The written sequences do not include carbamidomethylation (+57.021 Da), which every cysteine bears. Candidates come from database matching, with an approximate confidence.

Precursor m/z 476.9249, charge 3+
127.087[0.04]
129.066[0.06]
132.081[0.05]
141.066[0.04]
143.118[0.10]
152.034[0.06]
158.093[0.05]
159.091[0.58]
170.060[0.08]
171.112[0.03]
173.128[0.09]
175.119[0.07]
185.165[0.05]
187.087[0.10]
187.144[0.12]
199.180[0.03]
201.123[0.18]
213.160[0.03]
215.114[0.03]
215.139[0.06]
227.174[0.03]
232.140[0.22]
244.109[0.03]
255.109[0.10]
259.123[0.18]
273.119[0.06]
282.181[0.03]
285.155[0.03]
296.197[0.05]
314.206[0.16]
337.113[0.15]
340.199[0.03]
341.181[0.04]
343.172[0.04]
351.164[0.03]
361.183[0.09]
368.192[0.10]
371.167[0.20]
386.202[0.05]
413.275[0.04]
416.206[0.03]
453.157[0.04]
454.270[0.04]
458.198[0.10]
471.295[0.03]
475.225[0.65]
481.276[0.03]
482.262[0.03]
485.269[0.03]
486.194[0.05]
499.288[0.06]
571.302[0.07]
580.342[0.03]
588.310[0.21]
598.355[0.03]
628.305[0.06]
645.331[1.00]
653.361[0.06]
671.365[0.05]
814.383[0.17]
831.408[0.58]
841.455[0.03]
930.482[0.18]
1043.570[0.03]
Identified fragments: 143.118: GI-CO internal, 158.093: a2, 159.091: imm W, 171.112: GI internal, 173.128: SL-CO internal, 175.119: y1, 185.165: IV-CO internal, 199.180: LI-CO internal, 201.123: SL internal, 213.160: IV internal, 215.114: y2-NH3, 227.174: LI internal, 232.140: y2, 244.109: WG internal, 255.109: b3-H2O, 273.119: b3, 285.155: GIN internal, 296.197: SLI-H2O internal, 314.206: SLI internal, 343.172: y3-H2O, 361.183: y3, 368.192: b4-H2O, 386.202: b4, 413.275: SLIV internal, 416.206: y7(2+), 458.198: y4-NH3, 471.295: a5, 475.225: y4, 481.276: b5-H2O, 482.262: b5-NH3, 499.288: b5, 580.342: b6-H2O, 588.310: y5, 598.355: b6, 628.305: y6-NH3, 645.331: y6, 814.383: y7-NH3, 831.408: y7, 841.455: b8, 930.482: y8, 1043.570: y9
Best candidate: GQSLIVWGINEGR
Probability correct: 99%
Monoisotopic mass: 1427.7521 Da
Precursor error: +0.5 ppm
Share of listed intensity explained: 77%
Bonds covered: 10 of 12
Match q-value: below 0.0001
Protein match: Glutamate synthase [NADH] (SMACR_02431, A0A8S8ZNE8)
Position in protein: 2067-2079
Precursor neutral mass: 1427.753 Da
Residues whose order the peaks leave open: G1-S3

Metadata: Source organism: Sordaria macrospora. The protein sample was treated with trypsin for digestion.